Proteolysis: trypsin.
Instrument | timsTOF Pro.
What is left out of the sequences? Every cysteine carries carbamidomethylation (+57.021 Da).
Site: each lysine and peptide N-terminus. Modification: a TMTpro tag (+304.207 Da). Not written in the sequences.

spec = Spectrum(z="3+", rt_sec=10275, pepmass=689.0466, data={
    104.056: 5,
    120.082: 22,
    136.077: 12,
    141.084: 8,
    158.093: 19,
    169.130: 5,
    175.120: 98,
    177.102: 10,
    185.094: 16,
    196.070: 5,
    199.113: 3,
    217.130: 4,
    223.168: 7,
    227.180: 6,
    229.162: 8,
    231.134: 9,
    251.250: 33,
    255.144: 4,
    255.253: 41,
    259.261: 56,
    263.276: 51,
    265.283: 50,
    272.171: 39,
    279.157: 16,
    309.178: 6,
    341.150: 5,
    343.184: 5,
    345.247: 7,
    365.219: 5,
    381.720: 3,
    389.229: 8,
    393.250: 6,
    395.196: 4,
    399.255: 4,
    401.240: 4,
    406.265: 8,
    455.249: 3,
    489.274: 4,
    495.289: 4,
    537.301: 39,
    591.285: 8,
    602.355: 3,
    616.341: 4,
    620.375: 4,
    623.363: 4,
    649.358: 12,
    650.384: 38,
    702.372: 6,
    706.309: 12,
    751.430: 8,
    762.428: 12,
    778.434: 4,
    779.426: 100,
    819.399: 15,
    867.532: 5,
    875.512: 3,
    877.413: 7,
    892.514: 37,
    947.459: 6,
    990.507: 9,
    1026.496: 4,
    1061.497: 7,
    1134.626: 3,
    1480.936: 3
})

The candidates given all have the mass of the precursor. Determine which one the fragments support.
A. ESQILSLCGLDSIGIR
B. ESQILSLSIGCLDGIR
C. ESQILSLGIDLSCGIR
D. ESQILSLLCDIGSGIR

Option: D; peptide: ESQILSLLCDIGSGIR. b and y ions matched: 5 for A, 5 for B, 5 for C and 8 for D.

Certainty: secure, 98%
Labelled peaks: y1+ 175.120 | y5+ 489.274 | y6+ 602.355 | y8+ 877.413 | y9+ 990.507 | b3+ 649.358 | b4+ 762.428 | b5+ 875.512 | y1-NH3+ 158.093 | a1+ 406.265
Likely also present: TMLELINQLDGFDPR, 3+, precursor 689.37. Ions: y2+ 272.171 | b2+ 537.301 | y5+ 591.285 | b3+ 650.384 | y6+ 706.309 | b4+ 779.426 | y7+ 819.399 | b5+ 892.514 | y8+ 947.459 | y9+ 1061.497